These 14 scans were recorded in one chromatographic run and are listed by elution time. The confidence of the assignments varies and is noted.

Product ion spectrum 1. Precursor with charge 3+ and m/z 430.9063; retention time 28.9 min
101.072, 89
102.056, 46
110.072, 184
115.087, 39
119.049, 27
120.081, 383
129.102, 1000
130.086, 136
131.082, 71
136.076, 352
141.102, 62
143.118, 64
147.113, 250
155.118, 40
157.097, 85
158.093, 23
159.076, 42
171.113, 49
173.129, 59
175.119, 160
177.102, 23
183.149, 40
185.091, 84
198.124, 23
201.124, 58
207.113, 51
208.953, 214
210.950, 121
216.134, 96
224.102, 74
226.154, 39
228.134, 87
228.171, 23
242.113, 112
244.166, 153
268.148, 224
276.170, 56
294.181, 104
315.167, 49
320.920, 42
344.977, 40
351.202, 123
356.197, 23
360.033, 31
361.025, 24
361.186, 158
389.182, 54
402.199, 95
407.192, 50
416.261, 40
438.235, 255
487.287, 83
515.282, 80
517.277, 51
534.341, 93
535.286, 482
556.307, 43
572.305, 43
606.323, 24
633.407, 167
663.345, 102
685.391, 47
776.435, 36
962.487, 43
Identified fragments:
  147.113 y1
  294.181 y2
  351.202 y3
  438.235 y4
  535.286 y5
  268.148 y5^2
  606.323 y6
  663.345 y7
  776.435 y8
  962.487 y10
  201.124 b2
  515.282 b5
  685.391 b7
  129.102 y1-H2O
  130.086 y1-NH3
  276.170 y2-H2O
  517.277 y5-H2O
  173.129 a2
  487.287 a5
  224.102 PSG-H2O internal
  242.113 PSG internal
  315.167 KAD internal
  389.182 PSGF internal
  402.199 SKAD internal
  120.081 imm. F
First choice: ISKADIGAPSGFK
P(correct): 0.99
Theoretical neutral mass: 1289.6980 Da; Intensity explained: 57%; Stretches of unproven order: I1-S2, A4-D5

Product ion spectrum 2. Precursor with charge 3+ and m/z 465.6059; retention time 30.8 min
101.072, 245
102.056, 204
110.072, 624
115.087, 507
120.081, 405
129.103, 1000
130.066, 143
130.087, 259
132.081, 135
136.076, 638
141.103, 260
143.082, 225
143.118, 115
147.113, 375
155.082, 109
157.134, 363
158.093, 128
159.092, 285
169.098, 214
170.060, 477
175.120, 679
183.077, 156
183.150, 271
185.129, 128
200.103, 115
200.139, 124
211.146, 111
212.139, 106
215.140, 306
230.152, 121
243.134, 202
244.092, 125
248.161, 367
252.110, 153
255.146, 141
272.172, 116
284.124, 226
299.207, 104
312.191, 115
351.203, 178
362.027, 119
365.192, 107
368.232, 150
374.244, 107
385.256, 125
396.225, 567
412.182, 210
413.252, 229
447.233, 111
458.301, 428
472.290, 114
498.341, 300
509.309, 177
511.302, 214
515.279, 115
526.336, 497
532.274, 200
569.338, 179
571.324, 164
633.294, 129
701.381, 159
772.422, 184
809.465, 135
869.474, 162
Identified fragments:
  147.113 y1
  248.161 y2
  458.301 y4
  701.381 y6
  772.422 y7
  869.474 y8
  299.207 b3
  413.252 b4
  526.336 b5
  129.103 y1-H2O
  130.087 y1-NH3
  230.152 y2-H2O
  169.098 b2-NH3
  141.103 b3-H2O^2
  396.225 b4-NH3
  509.309 b5-NH3
  385.256 a4
  498.341 a5
  284.124 PAD internal
  312.191 PIT internal
  412.182 PADQ internal
  101.072 imm. Q
First choice: KGINIPADQPITK
P(correct): 0.99
Theoretical neutral mass: 1393.7929 Da; Intensity explained: 41%; Stretches of unproven order: K1-I3, D8-Q9, P10-I11

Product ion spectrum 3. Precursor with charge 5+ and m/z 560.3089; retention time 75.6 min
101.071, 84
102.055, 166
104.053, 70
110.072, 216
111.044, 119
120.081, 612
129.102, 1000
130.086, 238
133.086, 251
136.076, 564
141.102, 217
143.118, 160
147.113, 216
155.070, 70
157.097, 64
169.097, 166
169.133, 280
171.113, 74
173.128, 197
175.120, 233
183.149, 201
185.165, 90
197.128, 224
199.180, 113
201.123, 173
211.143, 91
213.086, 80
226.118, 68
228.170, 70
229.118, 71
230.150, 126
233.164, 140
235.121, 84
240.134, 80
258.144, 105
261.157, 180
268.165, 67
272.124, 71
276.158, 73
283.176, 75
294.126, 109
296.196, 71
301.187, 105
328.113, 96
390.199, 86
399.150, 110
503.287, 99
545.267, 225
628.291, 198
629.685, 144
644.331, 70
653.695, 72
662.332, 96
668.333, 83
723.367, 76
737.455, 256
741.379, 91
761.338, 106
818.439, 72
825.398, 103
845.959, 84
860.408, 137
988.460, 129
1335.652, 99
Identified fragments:
  147.113 y1
  276.158 y2
  662.332 y6
  825.398 y7
  988.460 y8
  1335.652 y11
  668.333 y11^2
  845.959 y14^2
  629.685 y16^3
  230.150 b2
  301.187 b3
  628.291 b6
  741.379 b7
  129.102 y1-H2O
  130.086 y1-NH3
  258.144 y2-H2O
  644.331 y6-H2O
  283.176 b3-H2O
  723.367 b7-H2O
  268.165 VAP internal
  296.196 PVV internal
  328.113 PDD internal
  399.150 APDD internal
  102.055 imm. E
  110.072 imm. H
  136.076 imm. Y
First choice: TKAPDDLVAPVVKKPHIYYGSLEEK
P(correct): 0.99
Theoretical neutral mass: 2796.5062 Da; Intensity explained: 44%; Stretches of unproven order: T1-K2, P4-D6, V8-A9, P10-V11, V12-K14, P15-I17, G20-E23

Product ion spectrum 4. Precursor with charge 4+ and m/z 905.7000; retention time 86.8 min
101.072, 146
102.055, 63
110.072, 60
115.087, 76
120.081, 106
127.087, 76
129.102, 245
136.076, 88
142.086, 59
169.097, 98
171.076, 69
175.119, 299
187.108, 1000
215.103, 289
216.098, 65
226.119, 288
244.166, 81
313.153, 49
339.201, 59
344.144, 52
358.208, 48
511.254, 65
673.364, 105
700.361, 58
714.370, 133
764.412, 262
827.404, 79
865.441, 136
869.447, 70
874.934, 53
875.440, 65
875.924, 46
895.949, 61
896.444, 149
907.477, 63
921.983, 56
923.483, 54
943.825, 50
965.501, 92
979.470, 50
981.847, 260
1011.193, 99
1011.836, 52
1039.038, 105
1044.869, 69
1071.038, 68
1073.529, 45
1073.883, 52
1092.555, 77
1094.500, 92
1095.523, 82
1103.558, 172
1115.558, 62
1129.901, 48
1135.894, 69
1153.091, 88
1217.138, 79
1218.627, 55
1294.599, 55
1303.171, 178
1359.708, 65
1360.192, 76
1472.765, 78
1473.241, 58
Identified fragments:
  175.119 y1
  1115.558 y10
  700.361 y12^2
  764.412 y13^2
  865.441 y15^2
  921.983 y16^2
  965.501 y17^2
  1039.038 y18^2
  1103.558 y19^2
  1153.091 y20^2
  1217.138 y21^2
  1303.171 y23^2
  1359.708 y24^2
  981.847 y26^3
  1092.555 y30^3
  215.103 b2
  344.144 b3
  187.108 a2
  226.119 PQ internal
  313.153 SPQ internal
  339.201 PQI internal
  511.254 PQIGD internal
  101.072 imm. Q
  102.055 imm. E
  120.081 imm. F
First choice: DVEGSTSPQIGDKVEFSISDKQRPGQQVATC(+57.02)VR isolated at M+1
P(correct): 0.80
Alternatives: DVEGSTSPQ(+0.98)IGDKVEFSISDKQRPGQQVATC(+57.02)VR (0.10)

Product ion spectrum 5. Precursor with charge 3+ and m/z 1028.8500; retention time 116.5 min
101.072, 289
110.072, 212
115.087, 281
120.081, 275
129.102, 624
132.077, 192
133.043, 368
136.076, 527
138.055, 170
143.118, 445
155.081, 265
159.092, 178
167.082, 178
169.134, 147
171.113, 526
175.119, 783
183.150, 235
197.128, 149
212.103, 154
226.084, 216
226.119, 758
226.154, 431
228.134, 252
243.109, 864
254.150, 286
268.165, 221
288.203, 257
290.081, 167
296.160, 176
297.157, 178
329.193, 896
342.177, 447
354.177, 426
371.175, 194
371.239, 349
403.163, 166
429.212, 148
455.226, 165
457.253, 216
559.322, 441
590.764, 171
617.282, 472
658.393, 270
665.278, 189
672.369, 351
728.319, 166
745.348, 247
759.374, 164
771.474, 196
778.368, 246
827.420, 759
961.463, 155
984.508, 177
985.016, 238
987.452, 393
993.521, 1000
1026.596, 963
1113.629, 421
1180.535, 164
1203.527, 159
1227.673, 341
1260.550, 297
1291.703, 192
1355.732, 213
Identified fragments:
  175.119 y1
  371.239 y3
  559.322 y5
  658.393 y6
  771.474 y7
  1026.596 y10
  1113.629 y11
  1227.673 y12
  1355.732 y13
  993.521 y19^2
  243.109 b2
  342.177 b3
  429.212 b4
  745.348 b7
  228.134 y4-NH3^2
  984.508 y19-H2O^2
  985.016 y19-NH3^2
  226.084 b2-NH3
  728.319 b7-NH3
  296.160 PPT internal
  354.177 PQQ internal
  455.226 QTPQ internal
  101.072 imm. Q
  120.081 imm. F
First choice: NQVSSQTPQQPPTSTFQNSPSALVSTPVR isolated at M+1
P(correct): 0.80
Alternatives: NQVSSQTPQ(+0.98)QPPTSTFQNSPSALVSTPVR (0.05); NQVSSQTPQQ(+0.98)PPTSTFQNSPSALVSTPVR (0.05)

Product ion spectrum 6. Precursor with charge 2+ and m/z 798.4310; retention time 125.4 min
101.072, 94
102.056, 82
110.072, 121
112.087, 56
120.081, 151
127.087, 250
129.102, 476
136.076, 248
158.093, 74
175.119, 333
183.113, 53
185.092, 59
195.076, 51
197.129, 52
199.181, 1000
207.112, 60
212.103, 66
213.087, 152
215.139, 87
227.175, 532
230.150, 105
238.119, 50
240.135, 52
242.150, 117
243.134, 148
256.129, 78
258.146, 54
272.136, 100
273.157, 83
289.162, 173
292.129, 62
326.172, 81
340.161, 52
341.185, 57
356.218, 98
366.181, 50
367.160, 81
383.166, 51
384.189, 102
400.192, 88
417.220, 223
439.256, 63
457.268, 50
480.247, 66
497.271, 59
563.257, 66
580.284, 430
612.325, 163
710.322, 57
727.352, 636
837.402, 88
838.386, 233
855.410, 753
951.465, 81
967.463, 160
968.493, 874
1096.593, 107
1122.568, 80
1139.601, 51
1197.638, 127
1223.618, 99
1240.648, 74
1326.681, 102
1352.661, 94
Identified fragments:
  175.119 y1
  289.162 y2
  417.220 y3
  580.284 y4
  727.352 y5
  855.410 y6
  968.493 y7
  1139.601 y8
  1240.648 y9
  227.175 b2
  356.218 b3
  457.268 b4
  158.093 y1-NH3
  272.136 y2-NH3
  400.192 y3-NH3
  563.257 y4-NH3
  710.322 y5-NH3
  838.386 y6-NH3
  951.465 y7-NH3
  1122.568 y8-NH3
  1223.618 y9-NH3
  1352.661 y10-NH3
  439.256 b4-H2O
  199.181 a2
  215.139 LE-CO internal
  242.150 LQ internal
  243.134 LE internal
  273.157 TK(+43.01) internal
  292.129 YQ internal
  101.072 imm. Q
  102.056 imm. E
  112.087 imm. R-NH3
  120.081 imm. F
  136.076 imm. Y
First choice: LLETK(+43.01)LQFYQNR
P(correct): 0.98
Theoretical neutral mass: 1594.8467 Da; Intensity explained: 71%; Stretches of unproven order: none

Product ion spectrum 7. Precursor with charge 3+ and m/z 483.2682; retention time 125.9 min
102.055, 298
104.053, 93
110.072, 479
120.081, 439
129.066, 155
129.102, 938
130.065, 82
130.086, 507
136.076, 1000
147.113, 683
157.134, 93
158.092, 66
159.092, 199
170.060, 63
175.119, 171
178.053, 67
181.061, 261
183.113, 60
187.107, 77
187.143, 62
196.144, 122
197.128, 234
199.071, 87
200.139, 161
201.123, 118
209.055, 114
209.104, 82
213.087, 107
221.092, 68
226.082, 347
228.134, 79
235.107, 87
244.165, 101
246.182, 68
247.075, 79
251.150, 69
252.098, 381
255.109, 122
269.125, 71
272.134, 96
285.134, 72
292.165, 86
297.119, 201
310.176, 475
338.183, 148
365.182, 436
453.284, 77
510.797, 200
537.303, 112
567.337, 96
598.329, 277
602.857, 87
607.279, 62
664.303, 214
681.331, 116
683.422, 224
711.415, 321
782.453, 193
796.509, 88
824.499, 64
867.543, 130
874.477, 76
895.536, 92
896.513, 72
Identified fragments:
  147.113 y1
  310.176 y2
  537.303 y4
  453.284 y7^2
  510.797 y8^2
  567.337 y9^2
  602.857 y10^2
  129.102 y1-H2O
  130.086 y1-NH3
  292.165 y2-H2O
  226.082 b2-H2O
  297.119 b3-H2O
  681.331 b6-H2O
  102.055 a1
  136.076 imm. Y
First choice: ENAIDRLVNIYK
P(correct): 0.99
Theoretical neutral mass: 1446.7831 Da; Intensity explained: 42%; Stretches of unproven order: E1-N2, R6-V8, N9-I10

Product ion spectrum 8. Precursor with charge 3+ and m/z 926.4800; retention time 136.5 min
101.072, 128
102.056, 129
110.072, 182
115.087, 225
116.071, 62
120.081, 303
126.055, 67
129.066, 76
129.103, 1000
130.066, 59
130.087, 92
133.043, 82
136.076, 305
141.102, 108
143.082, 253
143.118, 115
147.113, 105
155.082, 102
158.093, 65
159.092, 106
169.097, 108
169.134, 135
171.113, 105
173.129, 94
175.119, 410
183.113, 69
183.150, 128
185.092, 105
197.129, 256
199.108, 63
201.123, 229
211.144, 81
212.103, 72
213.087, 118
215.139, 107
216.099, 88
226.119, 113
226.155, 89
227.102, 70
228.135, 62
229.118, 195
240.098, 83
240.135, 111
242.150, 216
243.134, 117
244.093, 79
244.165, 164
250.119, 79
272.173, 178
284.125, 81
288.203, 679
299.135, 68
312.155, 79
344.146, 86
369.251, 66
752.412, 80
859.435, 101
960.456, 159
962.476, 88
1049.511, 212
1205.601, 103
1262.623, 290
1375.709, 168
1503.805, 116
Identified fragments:
  175.119 y1
  288.203 y2
  962.476 y8
  1049.511 y9
  1205.601 y11
  1262.623 y12
  1375.709 y13
  1503.805 y14
  752.412 y14^2
  143.082 b2
  242.150 b3
  158.093 y1-NH3
  115.087 a2
  228.135 LGG internal
  344.146 VED internal
  102.056 imm. E
First choice: AAVEDSGTTVETIKLGGVSSTEELDIR
P(correct): 0.90
Theoretical neutral mass: 2776.3978 Da; Intensity explained: 33%; Stretches of unproven order: E4-I13, G17-V18, S20-D25

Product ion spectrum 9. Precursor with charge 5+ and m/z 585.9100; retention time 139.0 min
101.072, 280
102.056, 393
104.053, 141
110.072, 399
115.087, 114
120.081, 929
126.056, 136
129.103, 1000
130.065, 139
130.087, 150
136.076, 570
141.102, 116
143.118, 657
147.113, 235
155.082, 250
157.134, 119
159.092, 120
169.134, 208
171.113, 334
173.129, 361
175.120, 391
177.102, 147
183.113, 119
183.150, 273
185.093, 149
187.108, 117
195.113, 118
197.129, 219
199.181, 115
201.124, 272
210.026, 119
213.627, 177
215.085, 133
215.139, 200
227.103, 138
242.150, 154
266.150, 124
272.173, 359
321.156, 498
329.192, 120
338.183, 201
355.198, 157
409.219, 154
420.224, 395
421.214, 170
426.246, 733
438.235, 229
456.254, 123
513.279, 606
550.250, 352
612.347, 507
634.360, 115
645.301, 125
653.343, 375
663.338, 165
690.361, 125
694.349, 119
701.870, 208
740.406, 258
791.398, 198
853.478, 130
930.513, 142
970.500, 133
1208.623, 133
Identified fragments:
  175.120 y1
  272.173 y2
  329.192 y3
  426.246 y4
  213.627 y4^2
  513.279 y5
  612.347 y6
  740.406 y7
  1208.623 y11
  653.343 y12^2
  701.870 y13^2
  171.113 b2
  409.219 y4-NH3
  355.198 b4-H2O
  143.118 a2
  438.235 PGPSV internal
  550.250 PPPEE internal
  663.338 PPPEEL internal
  101.072 imm. Q
  102.056 imm. E
First choice: AVTTVTQ(+0.98)STPVPGPSVPPPEELQVSPGPR
P(correct): 0.85
Alternatives: AVTTVTQSTPVPGPSVPPPEELQVSPGPR isolated at M+1 (0.05)
Theoretical neutral mass: 2924.5131 Da; Intensity explained: 40%; Stretches of unproven order: A1-V2, T3-V16, P19-L22

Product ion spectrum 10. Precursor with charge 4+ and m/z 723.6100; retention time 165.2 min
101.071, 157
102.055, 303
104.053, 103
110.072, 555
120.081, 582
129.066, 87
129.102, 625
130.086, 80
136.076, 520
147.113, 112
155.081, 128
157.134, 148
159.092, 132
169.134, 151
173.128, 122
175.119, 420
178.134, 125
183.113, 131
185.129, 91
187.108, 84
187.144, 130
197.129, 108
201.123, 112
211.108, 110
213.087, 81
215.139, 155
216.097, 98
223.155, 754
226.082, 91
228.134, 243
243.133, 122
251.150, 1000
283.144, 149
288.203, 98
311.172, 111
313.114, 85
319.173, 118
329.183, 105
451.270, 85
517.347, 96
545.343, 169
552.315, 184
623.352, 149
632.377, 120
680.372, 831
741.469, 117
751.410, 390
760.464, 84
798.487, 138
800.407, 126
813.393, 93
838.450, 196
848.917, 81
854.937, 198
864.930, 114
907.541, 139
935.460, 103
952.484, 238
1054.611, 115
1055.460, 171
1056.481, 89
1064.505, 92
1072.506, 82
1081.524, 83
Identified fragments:
  175.119 y1
  288.203 y2
  451.270 y3
  552.315 y4
  623.352 y5
  680.372 y6
  751.410 y7
  838.450 y8
  952.484 y9
  1081.524 y10
  251.150 b2
  813.393 b15^2
  848.917 b16^2
  935.460 y9-NH3
  1064.505 y10-NH3
  223.155 a2
  101.071 AG-CO internal
  129.066 AG internal
  157.134 AL-CO internal
  173.128 SL-CO internal
  183.113 SL-H2O internal
  185.129 AL internal
  201.123 SL internal
  215.139 LE-CO internal
  216.097 SAG internal
  243.133 LE internal
  102.055 imm. E
  104.053 imm. M
  110.072 imm. H
  136.076 imm. Y
First choice: HLPSSDSMSLKVDVEALENSAGATYIR isolated at M+1
P(correct): 0.90
Theoretical neutral mass: 2889.4178 Da; Intensity explained: 59%; Stretches of unproven order: H1-L2, P3-E15

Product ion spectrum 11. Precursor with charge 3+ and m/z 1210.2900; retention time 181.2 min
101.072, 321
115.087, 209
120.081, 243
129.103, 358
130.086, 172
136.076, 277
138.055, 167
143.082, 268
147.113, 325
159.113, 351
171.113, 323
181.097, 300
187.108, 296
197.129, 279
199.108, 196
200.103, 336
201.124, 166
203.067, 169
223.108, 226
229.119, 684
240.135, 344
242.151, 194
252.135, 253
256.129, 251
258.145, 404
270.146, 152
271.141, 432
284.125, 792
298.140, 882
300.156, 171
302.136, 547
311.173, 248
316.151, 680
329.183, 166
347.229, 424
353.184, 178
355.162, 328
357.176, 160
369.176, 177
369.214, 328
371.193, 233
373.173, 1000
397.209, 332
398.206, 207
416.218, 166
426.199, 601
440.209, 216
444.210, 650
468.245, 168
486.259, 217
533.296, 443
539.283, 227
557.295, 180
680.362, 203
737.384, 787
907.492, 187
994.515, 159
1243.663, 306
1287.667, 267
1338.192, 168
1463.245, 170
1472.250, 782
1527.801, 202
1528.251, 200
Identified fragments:
  147.113 y1
  347.229 y3
  533.296 y5
  680.362 y6
  737.384 y7
  907.492 y9
  994.515 y10
  1243.663 y24^2
  1472.250 y29^2
  229.119 b2
  316.151 b3
  486.259 b5
  557.295 b6
  129.103 y1-H2O
  130.086 y1-NH3
  258.145 y5-H2O^2
  1463.245 y29-H2O^2
  298.140 b3-H2O
  397.209 b4-H2O
  468.245 b5-H2O
  539.283 b6-H2O
  201.124 a2
  115.087 AA-CO internal
  143.082 AA internal
  159.113 SV-CO internal
  171.113 VA internal
  181.097 PT-H2O internal
  187.108 SV internal
  197.129 PV internal
  199.108 PT internal
  200.103 AQ internal
  203.067 DS internal
  242.151 VAA internal
  252.135 PTA-H2O internal
  270.146 PTA internal
  271.141 AAQ internal
  284.125 DSV-H2O internal
  302.136 DSV internal
  329.183 SVAA internal
  357.176 ATSP internal
  369.214 PAIS internal
  371.193 PTAT internal
  373.173 DSVA internal
  398.206 AQPT internal
  101.072 imm. Q
  120.081 imm. F
  136.076 imm. Y
First choice: IDSVAAQPTATSPVVYTRPAISSFSSSGIGFGESLK isolated at M+1
P(correct): 0.90
Theoretical neutral mass: 3626.8468 Da; Intensity explained: 78%; Stretches of unproven order: I1-D2, V4-A5, P8-S12, P13-S26, G28-I29, G32-E33, S34-L35

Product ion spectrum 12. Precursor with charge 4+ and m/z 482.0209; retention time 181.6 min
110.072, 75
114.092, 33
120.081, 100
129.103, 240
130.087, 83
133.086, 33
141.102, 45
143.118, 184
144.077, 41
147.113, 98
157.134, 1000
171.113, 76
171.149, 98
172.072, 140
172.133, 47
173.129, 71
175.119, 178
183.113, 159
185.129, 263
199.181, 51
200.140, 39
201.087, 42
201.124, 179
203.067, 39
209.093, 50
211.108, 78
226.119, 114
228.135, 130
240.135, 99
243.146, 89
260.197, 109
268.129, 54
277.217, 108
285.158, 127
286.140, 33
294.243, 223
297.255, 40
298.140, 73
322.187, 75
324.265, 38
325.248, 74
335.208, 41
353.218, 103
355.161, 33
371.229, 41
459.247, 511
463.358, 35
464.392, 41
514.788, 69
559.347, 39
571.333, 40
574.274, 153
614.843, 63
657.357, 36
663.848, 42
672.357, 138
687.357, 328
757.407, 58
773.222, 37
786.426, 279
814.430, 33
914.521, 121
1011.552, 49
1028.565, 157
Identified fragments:
  175.119 y1
  322.187 y2
  459.247 y3
  574.274 y4
  687.357 y5
  786.426 y6
  914.521 y7
  1028.565 y8
  514.788 y8^2
  571.333 y9^2
  614.843 y10^2
  672.357 y11^2
  757.407 y13^2
  814.430 y14^2
  185.129 b2
  1011.552 b10
  663.848 y11-NH3^2
  157.134 a2
  143.118 GI-CO internal
  144.077 NG-CO internal
  171.113 GI internal
  172.072 NG internal
  173.129 SI-CO internal
  183.113 SI-H2O internal
  200.140 LN-CO internal
  201.124 SI internal
  203.067 DS internal
  228.135 LN internal
  243.146 NK internal
  285.158 LNG internal
  286.140 GID internal
  110.072 imm. H
  120.081 imm. F
First choice: AILNGIDSINKVLDHFR
P(correct): 0.99
Theoretical neutral mass: 1924.0530 Da; Intensity explained: 69%; Stretches of unproven order: A1-I2, G5-I6

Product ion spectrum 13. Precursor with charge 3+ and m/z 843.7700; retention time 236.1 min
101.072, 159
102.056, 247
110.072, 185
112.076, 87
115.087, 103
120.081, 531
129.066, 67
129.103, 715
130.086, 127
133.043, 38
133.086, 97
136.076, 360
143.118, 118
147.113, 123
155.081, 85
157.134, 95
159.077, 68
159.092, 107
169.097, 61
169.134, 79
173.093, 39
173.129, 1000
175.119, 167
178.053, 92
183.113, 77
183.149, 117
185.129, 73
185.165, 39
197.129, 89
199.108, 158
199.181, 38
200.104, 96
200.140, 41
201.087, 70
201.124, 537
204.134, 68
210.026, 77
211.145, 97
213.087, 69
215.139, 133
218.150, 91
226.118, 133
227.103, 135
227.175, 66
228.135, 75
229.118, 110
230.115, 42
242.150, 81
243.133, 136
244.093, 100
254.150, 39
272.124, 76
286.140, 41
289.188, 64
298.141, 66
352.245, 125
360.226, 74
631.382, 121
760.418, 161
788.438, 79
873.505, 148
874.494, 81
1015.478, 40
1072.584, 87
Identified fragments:
  147.113 y1
  218.150 y2
  289.188 y3
  360.226 y4
  631.382 y7
  760.418 y8
  873.505 y9
  1072.584 y11
  201.124 b2
  129.103 y1-H2O
  130.086 y1-NH3
  200.140 y2-H2O
  183.113 b2-H2O
  173.129 a2
  286.140 GDL internal
  101.072 imm. Q
  102.056 imm. E
First choice: SLEGDLEDLKDQ(+0.98)IAQLEASLAAAK
P(correct): 0.80
Alternatives: SLEGDLEDLKDQIAQ(+0.98)LEASLAAAK (0.05); anything else (0.15)

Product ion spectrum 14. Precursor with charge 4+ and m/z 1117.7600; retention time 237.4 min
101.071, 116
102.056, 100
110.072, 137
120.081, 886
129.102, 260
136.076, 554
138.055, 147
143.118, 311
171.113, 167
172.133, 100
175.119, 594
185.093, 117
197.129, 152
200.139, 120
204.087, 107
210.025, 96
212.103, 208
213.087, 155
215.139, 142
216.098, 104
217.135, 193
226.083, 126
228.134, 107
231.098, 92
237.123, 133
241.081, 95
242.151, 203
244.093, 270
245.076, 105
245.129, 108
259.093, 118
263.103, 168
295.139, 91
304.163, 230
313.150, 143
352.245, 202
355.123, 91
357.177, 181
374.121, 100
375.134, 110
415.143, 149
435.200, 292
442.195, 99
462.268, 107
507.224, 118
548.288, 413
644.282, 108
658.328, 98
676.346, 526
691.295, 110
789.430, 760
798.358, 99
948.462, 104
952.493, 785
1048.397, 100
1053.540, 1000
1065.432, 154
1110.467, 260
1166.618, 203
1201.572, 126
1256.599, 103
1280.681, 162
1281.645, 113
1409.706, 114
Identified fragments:
  175.119 y1
  304.163 y2
  435.200 y3
  548.288 y4
  676.346 y5
  789.430 y6
  952.493 y7
  1053.540 y8
  1166.618 y9
  1280.681 y10
  1409.706 y11
  171.113 b2
  691.295 b6
  1065.432 b9
  658.328 y5-H2O
  1048.397 b9-NH3
  143.118 a2
  185.093 PS internal
  197.129 LT-H2O internal
  200.139 NL-CO internal
  212.103 PN internal
  213.087 DP internal
  215.139 LT internal
  216.098 NT internal
  226.083 NE-H2O internal
  228.134 NL internal
  231.098 TE internal
  241.081 EE-H2O internal
  242.151 LQ internal
  244.093 NE internal
  245.076 DE internal
  259.093 EE internal
  263.103 FD internal
  295.139 PNT-H2O internal
  313.150 PNT internal
  357.177 NEI internal
  374.121 DEE internal
  375.134 EMN internal
  415.143 DPSD internal
  442.195 PNTE internal
  507.224 FFDP internal
  101.071 imm. Q
  102.056 imm. E
  120.081 imm. F
  136.076 imm. Y
First choice: GLFDEEMNEILTDPSDDTKGFFDPNTEENLTYLQLMER isolated at M+1
P(correct): 0.85
Alternatives: anything else (0.15)
Theoretical neutral mass: 4466.0094 Da; Intensity explained: 81%; Stretches of unproven order: G1-L2, F3-E6, M7-E9, I10-E27

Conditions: Sample from Homo sapiens. Conditions of this sample: material: peripheral blood mononuclear cells; treatment: untreated control; extract: nuclear proteins; method: Q Exactive LC-MS/MS. Proteolysis was carried out with trypsin. The peptide ions were fragmented by HCD.